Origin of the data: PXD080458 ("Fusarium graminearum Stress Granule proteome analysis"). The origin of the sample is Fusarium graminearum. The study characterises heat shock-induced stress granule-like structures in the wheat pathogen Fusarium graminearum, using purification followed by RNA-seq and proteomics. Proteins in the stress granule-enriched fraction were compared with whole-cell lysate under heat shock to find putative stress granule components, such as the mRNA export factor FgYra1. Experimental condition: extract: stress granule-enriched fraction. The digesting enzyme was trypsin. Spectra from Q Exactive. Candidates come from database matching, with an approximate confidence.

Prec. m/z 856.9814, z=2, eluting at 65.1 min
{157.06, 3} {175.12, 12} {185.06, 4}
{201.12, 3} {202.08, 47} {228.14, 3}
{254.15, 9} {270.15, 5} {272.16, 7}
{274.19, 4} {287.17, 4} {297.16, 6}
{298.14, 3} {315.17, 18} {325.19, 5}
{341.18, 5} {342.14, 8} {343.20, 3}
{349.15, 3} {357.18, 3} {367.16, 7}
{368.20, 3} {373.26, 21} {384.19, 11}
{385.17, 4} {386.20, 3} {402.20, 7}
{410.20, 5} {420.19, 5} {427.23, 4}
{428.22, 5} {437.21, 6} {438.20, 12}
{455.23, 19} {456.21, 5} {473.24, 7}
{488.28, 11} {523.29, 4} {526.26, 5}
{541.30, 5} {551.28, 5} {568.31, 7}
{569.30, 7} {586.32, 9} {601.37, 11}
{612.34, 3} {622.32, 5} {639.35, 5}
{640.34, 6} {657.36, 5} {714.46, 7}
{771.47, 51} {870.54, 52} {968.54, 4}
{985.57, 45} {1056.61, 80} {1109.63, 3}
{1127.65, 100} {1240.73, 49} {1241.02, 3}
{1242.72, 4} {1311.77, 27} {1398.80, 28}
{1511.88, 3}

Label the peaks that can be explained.
- y1 +R, 175.12
- y2 +V, 274.19
- y3 +V, 373.26
- y4 +D, 488.28
- y5 +I, 601.37
- y6 +L, 714.46
- y7 +G, 771.47
- y8 +V, 870.54
- y9 +D, 985.57
- y10 +A, 1056.61
- y11 +A, 1127.65
- y12 +L, 1240.73
- y13 +A, 1311.77
- y14 +S, 1398.80
- y15 +L, 1511.88
- b2 +SN, 202.08
- b3 +L, 315.17
- b4 +S, 402.20
- b5 +A, 473.24
- b6 +L, 586.32
- b7 +A, 657.36
- y9-NH3, 968.54
- y11-H2O, 1109.63
- b2-NH3, 185.06
- b3-H2O, 297.16
- b3-NH3, 298.14
- b4-H2O, 384.19
- b4-NH3, 385.17
- b5-H2O, 455.23
- b5-NH3, 456.21
- b6-H2O, 568.31
- b6-NH3, 569.30
- b7-H2O, 639.35
- b7-NH3, 640.34
- a3, 287.17
- internal-LS, 201.12
- internal-NL, 228.14
- internal-LSA-H2O, 254.15
- internal-LSA, 272.16
- internal-SALA, 343.20
- internal-AADV, 357.18
- internal-NLSA, 386.20

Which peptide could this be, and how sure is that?
1. SNLSALAADVGLIDVVR (99%)

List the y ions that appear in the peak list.
y1, y2, y3, y4, y5, y6, y7, y8, y9, y10, y11, y12, y13, y14 and y15.